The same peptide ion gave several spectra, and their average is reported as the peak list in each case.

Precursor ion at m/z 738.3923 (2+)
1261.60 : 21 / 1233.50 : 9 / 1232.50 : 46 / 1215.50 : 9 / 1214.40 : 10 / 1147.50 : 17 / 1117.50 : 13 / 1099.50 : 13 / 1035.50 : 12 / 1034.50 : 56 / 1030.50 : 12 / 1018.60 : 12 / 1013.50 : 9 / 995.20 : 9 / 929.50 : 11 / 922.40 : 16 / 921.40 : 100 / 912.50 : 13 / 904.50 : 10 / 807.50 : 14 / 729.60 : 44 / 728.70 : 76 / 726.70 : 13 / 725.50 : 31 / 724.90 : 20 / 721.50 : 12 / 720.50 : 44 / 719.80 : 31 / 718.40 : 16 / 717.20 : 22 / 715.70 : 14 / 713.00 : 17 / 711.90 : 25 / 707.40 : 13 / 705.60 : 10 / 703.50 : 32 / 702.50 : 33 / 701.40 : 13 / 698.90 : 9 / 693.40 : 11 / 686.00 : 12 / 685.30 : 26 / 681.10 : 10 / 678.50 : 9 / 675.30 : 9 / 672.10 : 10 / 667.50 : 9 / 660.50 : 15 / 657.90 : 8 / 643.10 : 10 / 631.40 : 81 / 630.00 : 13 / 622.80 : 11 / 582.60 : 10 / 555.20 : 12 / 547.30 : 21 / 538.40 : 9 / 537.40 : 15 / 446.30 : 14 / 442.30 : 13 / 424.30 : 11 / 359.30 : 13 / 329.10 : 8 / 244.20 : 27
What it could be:
- TINLLNM[Oxidation]LTSDPK 0.99
Mods: oxidation on M7 | Intensity explained: 46%
Fragment matches:
1261.60 : 21 y11+ / 1233.50 : 9 b11+ 13C / 1232.50 : 46 b11+ / 1215.50 : 9 ? / 1214.40 : 10 ? / 1147.50 : 17 y10+ / 1117.50 : 13 b10+ / 1099.50 : 13 b10-H2O+ / 1035.50 : 12 y9+ 13C / 1034.50 : 56 y9+ / 1030.50 : 12 b9+ / 1018.60 : 12 ? / 1013.50 : 9 b9-NH3+ / 995.20 : 9 ? / 929.50 : 11 b8+ / 922.40 : 16 y8+ 13C / 921.40 : 100 y8+ / 912.50 : 13 b8-NH3+ / 904.50 : 10 ? / 807.50 : 14 y7+ / 729.60 : 44 ? / 728.70 : 76 ? / 726.70 : 13 ? / 725.50 : 31 ? / 724.90 : 20 ? / 721.50 : 12 ? / 720.50 : 44 ? / 719.80 : 31 ? / 718.40 : 16 ? / 717.20 : 22 ? / 715.70 : 14 ? / 713.00 : 17 ? / 711.90 : 25 ? / 707.40 : 13 ? / 705.60 : 10 ? / 703.50 : 32 ? / 702.50 : 33 ? / 701.40 : 13 ? / 698.90 : 9 ? / 693.40 : 11 ? / 686.00 : 12 ? / 685.30 : 26 ? / 681.10 : 10 ? / 678.50 : 9 ? / 675.30 : 9 ? / 672.10 : 10 ? / 667.50 : 9 ? / 660.50 : 15 y6+ / 657.90 : 8 ? / 643.10 : 10 ? / 631.40 : 81 y11++ / 630.00 : 13 ? / 622.80 : 11 ? / 582.60 : 10 ? / 555.20 : 12 b5+ / 547.30 : 21 y5+ / 538.40 : 9 ? / 537.40 : 15 b5-H2O+ / 446.30 : 14 y4+ / 442.30 : 13 b4+ / 424.30 : 11 b4-H2O+ / 359.30 : 13 y3+ / 329.10 : 8 b3+ / 244.20 : 27 y2+

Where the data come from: Material from Schizosaccharomyces pombe was analysed. Fragmentation method: CID. Expect fragment mass errors of up to 0.5 m/z.